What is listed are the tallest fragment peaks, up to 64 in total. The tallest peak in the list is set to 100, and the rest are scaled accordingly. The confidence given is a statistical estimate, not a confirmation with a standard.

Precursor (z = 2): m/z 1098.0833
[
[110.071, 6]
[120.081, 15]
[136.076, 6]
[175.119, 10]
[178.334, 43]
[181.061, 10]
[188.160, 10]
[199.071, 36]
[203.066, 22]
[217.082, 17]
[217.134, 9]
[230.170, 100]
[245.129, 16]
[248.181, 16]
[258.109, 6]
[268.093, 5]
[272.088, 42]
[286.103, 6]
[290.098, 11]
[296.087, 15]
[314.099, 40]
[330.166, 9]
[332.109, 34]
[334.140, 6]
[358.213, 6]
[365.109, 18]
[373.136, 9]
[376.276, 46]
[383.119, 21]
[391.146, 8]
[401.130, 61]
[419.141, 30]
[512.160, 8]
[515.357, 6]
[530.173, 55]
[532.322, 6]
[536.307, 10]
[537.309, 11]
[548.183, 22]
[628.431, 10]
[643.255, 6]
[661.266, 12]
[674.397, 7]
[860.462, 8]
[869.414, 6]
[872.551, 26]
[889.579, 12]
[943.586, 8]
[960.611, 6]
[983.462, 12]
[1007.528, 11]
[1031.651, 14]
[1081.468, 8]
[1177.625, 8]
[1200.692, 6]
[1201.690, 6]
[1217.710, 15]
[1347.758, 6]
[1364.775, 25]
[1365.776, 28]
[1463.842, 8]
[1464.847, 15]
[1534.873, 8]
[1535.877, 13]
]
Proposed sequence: [Acetyl]-SSDSELAVFGEAAPFLRK[TMT6plex]
Conf.: very high, 99%
Monoisotopic mass: 2194.1473 Da
Error: +2.2 ppm
Explained intensity: 75%
Backbone bonds with an ion: 12 of 17
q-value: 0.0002
Protein match: Myosin-2 (MYH2, Q9UKX2)
Residues: 2-19
Organism: Homo sapiens
Stretches of unproven order: S1-S2, G10-E11, P14-R17
Fragment assignments: 120.081 -> imm F, 199.071 -> b2-H2O, 203.066 -> internal SD, 217.082 -> b2, 217.134 -> internal PF-CO, 230.170 -> cleaved tag, 245.129 -> internal PF, 258.109 -> internal GEA, 272.088 -> internal SDS-H2O, 290.098 -> internal SDS, 314.099 -> b3-H2O, 330.166 -> internal SEL, 332.109 -> b3, 334.140 -> internal FGE, 358.213 -> internal PFL, 376.276 -> y1, 391.146 -> a4, 401.130 -> b4-H2O, 419.141 -> b4, 515.357 -> y2-NH3, 530.173 -> b5-H2O, 548.183 -> b5, 628.431 -> y3-NH3, 643.255 -> b6-H2O, 661.266 -> b6, 872.551 -> y5-NH3, 889.579 -> y5, 943.586 -> y6-NH3, 960.611 -> y6, 1031.651 -> y7, 1200.692 -> y9-NH3, 1201.690 -> y9-NH3 M+1, 1217.710 -> y9, 1347.758 -> y10-NH3, 1364.775 -> y10, 1365.776 -> y10 M+1, 1463.842 -> y11, 1464.847 -> y11 M+1, 1534.873 -> y12, 1535.877 -> y12 M+1

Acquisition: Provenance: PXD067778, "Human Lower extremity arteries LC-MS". Organism(s): Homo sapiens. Conditions of this sample: material: lower extremity artery. Proteolytic enzyme: trypsin. Fragmentation was carried out by HCD, with TripleTOF 5600 as the instrument.